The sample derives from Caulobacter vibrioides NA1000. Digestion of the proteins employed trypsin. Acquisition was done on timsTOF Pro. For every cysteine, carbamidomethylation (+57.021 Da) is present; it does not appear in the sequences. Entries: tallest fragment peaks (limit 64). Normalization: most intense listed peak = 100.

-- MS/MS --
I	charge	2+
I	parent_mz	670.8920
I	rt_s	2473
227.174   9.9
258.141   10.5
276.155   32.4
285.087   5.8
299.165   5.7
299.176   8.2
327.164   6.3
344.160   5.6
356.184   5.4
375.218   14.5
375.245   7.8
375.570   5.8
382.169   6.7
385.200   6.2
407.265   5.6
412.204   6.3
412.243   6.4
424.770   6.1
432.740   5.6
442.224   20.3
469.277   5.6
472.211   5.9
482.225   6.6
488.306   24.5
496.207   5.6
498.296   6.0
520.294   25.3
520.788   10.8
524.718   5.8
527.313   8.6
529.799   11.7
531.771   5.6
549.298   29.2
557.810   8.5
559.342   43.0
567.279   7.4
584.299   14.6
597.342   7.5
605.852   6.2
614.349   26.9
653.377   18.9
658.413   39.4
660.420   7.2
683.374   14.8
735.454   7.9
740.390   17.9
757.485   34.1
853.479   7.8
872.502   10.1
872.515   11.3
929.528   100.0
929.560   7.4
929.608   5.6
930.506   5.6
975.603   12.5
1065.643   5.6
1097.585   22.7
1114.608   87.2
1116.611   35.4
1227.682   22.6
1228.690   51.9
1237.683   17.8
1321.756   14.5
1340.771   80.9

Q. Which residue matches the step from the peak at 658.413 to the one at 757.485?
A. That is a gap of 99.072, so it matches valine (V) (residue mass 99.068).

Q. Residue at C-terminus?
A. Lysine (K)

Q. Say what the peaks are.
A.
- b2, 227.17
- y2-H2O, 258.14
- y2, 276.16
- y3, 375.22
- b5, 469.28
- y4, 488.31
- y10-H2O²⁺, 520.29
- y10-NH3²⁺, 520.79
- y11-NH3²⁺, 549.30
- y11²⁺, 557.81
- y5, 559.34
- b6-NH3, 567.28
- b6, 584.30
- y12²⁺, 614.35
- y6, 658.41
- b7, 683.37
- y7, 757.49
- b9, 853.48
- y8, 872.52
- y9, 929.53
- b11, 1065.64
- y11-NH3, 1097.59
- y11, 1114.61
- y12, 1227.68
- prec, 1340.77

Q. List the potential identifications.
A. ILGQGDVVALVEK
Conf.: 99%

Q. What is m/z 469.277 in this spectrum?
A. m/z 469.277 is identified as b5, representing the first 5 residues (ILGQG), charge 1+.

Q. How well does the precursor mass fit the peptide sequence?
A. The calculated value is m/z 670.8928, and the resulting error is -1.2 ppm.